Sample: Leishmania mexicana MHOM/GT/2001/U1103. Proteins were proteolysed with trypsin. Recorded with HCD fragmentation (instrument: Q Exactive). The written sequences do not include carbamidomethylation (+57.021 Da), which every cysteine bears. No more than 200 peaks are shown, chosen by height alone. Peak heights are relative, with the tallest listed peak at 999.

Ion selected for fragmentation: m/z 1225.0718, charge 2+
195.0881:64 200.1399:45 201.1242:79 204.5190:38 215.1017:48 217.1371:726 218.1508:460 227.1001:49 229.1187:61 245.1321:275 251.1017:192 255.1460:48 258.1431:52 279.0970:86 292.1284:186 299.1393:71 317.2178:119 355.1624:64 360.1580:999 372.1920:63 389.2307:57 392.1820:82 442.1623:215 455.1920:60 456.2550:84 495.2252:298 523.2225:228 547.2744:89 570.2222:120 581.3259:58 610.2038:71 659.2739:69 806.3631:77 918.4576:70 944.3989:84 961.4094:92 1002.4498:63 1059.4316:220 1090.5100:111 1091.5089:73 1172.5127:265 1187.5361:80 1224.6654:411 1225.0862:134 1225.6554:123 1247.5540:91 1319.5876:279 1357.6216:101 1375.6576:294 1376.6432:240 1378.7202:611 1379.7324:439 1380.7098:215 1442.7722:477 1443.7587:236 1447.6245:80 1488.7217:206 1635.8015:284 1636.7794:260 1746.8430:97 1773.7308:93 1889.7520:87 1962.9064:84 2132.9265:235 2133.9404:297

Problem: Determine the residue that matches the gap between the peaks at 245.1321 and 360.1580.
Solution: That is a gap of 115.0259, so it matches aspartate (D) (residue mass 115.0269).

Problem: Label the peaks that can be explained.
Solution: y2 (218.1508), y3 (317.2178), y5 (547.2744), y8 (806.3631), y10 (1090.5100), y13 (1375.6576), y14 (1488.7217), y15 (1635.8015), b2 (245.1321), b3 (360.1580), b4 (523.2225), b7 (961.4094), b18 (2132.9265), y2-H2O (200.1399), y2-NH3 (201.1242), y11-H2O (1187.5361), y13-H2O (1357.6216), y16-NH3 (1746.8430), b7-NH3 (944.3989), a2 (217.1371), a4 (495.2252), int DV (215.1017), int ID (229.1187), int DY-CO (251.1017), int DY (279.0970), int YQ (292.1284), int IDY (392.1820), int DYY (442.1623), int YYQ (455.1920), int DYYQ (570.2222), y10+i (1091.5089), b18+i (2133.9404)

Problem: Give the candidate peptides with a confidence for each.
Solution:
1) MIDYYQFLGLDRQSGDDDVAK	99%

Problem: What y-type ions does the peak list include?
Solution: y2, y3, y5, y8, y10, y13, y14 and y15.

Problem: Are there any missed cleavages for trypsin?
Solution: The missed-cleavage count is 1, with no cut after R12.